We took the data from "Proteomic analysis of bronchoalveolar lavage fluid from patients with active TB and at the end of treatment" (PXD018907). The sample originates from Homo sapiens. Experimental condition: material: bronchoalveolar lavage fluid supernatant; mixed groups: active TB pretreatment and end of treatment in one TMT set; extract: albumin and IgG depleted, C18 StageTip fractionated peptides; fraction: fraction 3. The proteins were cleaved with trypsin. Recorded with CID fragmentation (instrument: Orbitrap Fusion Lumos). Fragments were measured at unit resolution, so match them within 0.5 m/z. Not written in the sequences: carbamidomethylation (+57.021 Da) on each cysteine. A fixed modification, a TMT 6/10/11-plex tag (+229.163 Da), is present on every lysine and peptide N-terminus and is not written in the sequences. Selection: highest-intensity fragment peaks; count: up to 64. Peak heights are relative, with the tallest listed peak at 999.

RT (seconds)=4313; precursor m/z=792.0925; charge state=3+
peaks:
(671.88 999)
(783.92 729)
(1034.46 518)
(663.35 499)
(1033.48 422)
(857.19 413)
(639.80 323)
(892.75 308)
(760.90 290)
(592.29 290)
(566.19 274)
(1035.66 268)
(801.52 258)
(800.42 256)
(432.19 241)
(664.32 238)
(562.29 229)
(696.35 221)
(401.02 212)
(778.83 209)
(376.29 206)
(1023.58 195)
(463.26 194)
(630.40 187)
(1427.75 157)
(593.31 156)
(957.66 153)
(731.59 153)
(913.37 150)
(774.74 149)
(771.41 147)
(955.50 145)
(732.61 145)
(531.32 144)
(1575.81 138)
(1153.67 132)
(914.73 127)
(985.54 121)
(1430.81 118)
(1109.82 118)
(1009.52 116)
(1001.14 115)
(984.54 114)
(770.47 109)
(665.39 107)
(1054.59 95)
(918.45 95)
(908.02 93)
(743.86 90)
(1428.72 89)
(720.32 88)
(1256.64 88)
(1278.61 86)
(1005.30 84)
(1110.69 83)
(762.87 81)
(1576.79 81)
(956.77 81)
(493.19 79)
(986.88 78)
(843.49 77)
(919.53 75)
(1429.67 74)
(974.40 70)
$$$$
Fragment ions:
ion	m/z
y10++	671.88
y4	663.35
b8	1033.48
b10++	639.80
y3	592.29
y5	800.42
y4 isotope	664.32
b11++	696.35
y1	376.29
y2	463.26
b10-H2O++	630.40
b12++	731.59
y6	913.37
b6-H2O	771.41
y7	984.54
b7	918.45
b16++	956.77
y7++	493.19
Rank 1: SISNSAEDPFIAIHAESK (confidence 99%)
Error: -1.1 ppm; Matched intensity: 38%; Bonds covered: 10 of 17; Peptide ends: one end was not made by the enzyme